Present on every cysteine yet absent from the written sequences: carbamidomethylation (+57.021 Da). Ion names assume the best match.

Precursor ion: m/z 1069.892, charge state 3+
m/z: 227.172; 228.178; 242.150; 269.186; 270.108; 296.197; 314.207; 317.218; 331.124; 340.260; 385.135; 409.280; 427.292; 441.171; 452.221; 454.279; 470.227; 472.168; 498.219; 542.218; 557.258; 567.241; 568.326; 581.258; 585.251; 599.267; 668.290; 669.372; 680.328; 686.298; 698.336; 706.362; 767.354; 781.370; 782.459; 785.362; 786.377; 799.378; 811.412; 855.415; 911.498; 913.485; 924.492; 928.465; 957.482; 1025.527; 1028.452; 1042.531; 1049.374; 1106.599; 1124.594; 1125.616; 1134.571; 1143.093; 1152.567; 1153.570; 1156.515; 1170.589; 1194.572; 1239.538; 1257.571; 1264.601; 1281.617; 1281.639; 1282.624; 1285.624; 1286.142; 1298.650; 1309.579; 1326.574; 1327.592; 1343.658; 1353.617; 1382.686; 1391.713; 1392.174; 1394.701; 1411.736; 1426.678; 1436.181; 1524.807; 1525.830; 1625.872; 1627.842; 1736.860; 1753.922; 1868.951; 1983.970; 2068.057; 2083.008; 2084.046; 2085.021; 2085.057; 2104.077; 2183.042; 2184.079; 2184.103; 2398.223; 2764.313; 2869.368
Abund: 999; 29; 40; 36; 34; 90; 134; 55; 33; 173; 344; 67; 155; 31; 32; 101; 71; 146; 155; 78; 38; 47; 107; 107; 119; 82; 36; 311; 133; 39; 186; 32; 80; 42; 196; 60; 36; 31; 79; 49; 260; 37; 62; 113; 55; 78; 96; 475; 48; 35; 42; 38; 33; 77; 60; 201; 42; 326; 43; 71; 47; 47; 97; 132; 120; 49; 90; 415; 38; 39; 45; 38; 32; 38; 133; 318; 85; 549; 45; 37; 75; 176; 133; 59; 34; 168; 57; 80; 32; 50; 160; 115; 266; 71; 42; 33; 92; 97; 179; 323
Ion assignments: 317.218 = y3 +VAK, 454.279 = y4 +H, 568.326 = y5 +N, 669.372 = y6 +T, 782.459 = y7 +I, 911.498 = y8 +E, 1042.531 = y9 +M, 1170.589 = y10 +Q, 1298.650 = y11 +Q, 1411.736 = y12 +L, 706.362 = y12++, 1524.807 = y13 +I, 1625.872 = y14 +T, 1753.922 = y16 +GA, 1868.951 = y17 +D, 2084.046 = y19 +TN, 227.172 = b2 +IL, 340.260 = b3 +I, 427.292 = b4 +S, 811.412 = b8, 924.492 = b9 +I, 1025.527 = y9-NH3, 1152.567 = y10-H2O, 1153.570 = y10-NH3, 1281.617 = y11-NH3, 1394.701 = y12-NH3, 2764.313 = y26-NH3, 1382.686 = y26-NH3++, 409.280 = b4-H2O, 1106.599 = b11-H2O, 242.150 = LQ internal, 270.108 = PDG internal, 296.197 = LIS-H2O internal, 314.207 = LIS internal, 331.124 = TND internal, 385.135 = PDGD internal, 498.219 = PDGDI internal, 599.267 = PDGDIT internal, 1282.624 = y11-NH3 13C, 2085.057 = y19 13C
What it could be:
  ILISPDGDITVTNDGATILQQMEITNHVAK	very strong, 99%
Calculated mass: 3206.6493 Da; Intensity explained: 61%; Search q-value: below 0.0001; Protein: T-complex protein 1 subunit epsilon (SMACR_06155, A0A8S8ZFU0); Stretches of unproven order: P5-D8, T10-V11, T12-N13, G15-A16, V28-K30

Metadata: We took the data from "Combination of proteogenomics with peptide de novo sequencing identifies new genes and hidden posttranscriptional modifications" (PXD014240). Sampled organism(s): Sordaria macrospora. Digestion of the proteins employed trypsin.